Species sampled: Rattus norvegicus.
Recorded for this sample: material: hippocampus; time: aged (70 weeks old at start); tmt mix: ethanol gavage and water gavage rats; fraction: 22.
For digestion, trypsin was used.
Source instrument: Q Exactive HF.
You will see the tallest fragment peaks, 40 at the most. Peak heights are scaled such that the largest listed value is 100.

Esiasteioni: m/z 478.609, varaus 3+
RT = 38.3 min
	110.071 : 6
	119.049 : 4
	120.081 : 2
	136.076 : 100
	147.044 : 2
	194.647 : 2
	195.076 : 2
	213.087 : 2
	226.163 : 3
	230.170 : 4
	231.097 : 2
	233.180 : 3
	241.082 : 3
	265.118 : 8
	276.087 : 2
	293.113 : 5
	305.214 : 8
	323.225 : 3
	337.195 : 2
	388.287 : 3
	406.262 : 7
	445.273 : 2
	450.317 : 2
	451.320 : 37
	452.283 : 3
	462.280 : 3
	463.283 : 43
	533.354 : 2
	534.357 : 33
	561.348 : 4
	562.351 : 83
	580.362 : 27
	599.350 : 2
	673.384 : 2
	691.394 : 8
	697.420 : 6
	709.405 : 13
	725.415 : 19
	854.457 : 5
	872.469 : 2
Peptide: (tmtpro)-TGVYEEK(tmtpro)
Certainty: 99%
Elemental formula: C52[13C]14H106N10[15N]4O20; Bond coverage: 6 of 6; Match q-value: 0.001; Protein match: Calnexin (Canx, P35565); Protein's organism: Rattus norvegicus; Neutral mass: 1432.805 Da; Order taken from the database: none
Assignments: 451.320 -> y1, 226.163 -> y1²⁺, 580.362 -> y2, 709.405 -> y3, 872.469 -> y4, 406.262 -> b1, 463.283 -> b2, 562.351 -> b3, 725.415 -> b4, 854.457 -> b5, 691.394 -> y3-H2O, 445.273 -> b2-H2O, 534.357 -> a3, 697.420 -> a4, 265.118 -> internal-YE-CO, 293.113 -> internal-YE, 136.076 -> immonium Y, 305.214 -> whole tag